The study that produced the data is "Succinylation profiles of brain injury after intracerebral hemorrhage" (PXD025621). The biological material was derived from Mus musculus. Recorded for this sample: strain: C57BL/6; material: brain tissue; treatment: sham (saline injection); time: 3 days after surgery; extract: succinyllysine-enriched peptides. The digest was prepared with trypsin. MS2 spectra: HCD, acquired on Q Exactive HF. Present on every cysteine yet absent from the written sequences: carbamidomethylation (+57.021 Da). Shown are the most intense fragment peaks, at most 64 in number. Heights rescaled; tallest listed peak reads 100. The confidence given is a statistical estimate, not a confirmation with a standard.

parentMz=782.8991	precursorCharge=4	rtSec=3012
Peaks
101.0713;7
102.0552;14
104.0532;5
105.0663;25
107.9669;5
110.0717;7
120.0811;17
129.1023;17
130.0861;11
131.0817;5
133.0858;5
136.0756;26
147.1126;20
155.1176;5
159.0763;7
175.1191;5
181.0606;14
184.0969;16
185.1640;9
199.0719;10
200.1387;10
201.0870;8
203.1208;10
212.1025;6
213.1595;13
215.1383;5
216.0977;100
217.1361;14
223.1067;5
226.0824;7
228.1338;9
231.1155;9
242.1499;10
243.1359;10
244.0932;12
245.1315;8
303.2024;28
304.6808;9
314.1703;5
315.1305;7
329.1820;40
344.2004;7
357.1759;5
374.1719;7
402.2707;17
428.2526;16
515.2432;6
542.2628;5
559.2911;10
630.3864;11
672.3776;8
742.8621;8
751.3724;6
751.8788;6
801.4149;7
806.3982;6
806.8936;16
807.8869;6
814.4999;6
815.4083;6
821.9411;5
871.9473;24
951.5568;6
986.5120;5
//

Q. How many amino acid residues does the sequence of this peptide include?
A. A total of 27 residues.

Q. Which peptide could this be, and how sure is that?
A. SQIVMLEASAENILQQDFCHAIK(+100.02)VGVK, probability 99%

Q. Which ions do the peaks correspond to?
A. 101.0713 -> imm. Q | 102.0552 -> imm. E | 104.0532 -> imm. M | 110.0717 -> imm. H | 120.0811 -> imm. F | 129.1023 -> y1-H2O | 130.0861 -> y1-NH3 | 131.0817 -> int(AS-CO) | 147.1126 -> y1 | 159.0763 -> int(AS) | 185.1640 -> int(IV-CO) | 199.0719 -> b2-NH3 | 200.1387 -> int(NI-CO) | 201.0870 -> int(EA) | 203.1208 -> int(VM-CO) | 213.1595 -> int(IV) | 215.1383 -> int(LE-CO) | 216.0977 -> b2 | 217.1361 -> int(ML-CO) | 226.0824 -> int(EN-H2O) | 228.1338 -> int(NI) | 231.1155 -> int(VM) | 242.1499 -> int(QI) | 243.1359 -> int(LE) | 244.0932 -> int(EN) | 245.1315 -> int(ML) | 303.2024 -> y3 | 314.1703 -> int(LEA) | 315.1305 -> int(AEN) | 329.1820 -> b3 | 344.2004 -> int(IVM) | 357.1759 -> int(ENI) | 374.1719 -> int(MLE) | 402.2707 -> y4 | 428.2526 -> b4 | 542.2628 -> b5-NH3 | 559.2911 -> b5 | 630.3864 -> y5 | 672.3776 -> b6 | 742.8621 -> y12-NH3^2 | 751.3724 -> y12^2 | 751.8788 -> y12^2+i | 801.4149 -> b7 | 806.3982 -> y13-H2O^2 | 806.8936 -> y13-NH3^2 | 814.4999 -> y7 | 815.4083 -> y13^2 | 871.9473 -> y14^2 | 951.5568 -> y8

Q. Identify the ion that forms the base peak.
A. For m/z 216.0977, the assignment is b2: the first 2 residues (SQ), charge 1+.

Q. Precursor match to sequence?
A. Calculation gives m/z 782.8993, hence an error of -0.3 ppm.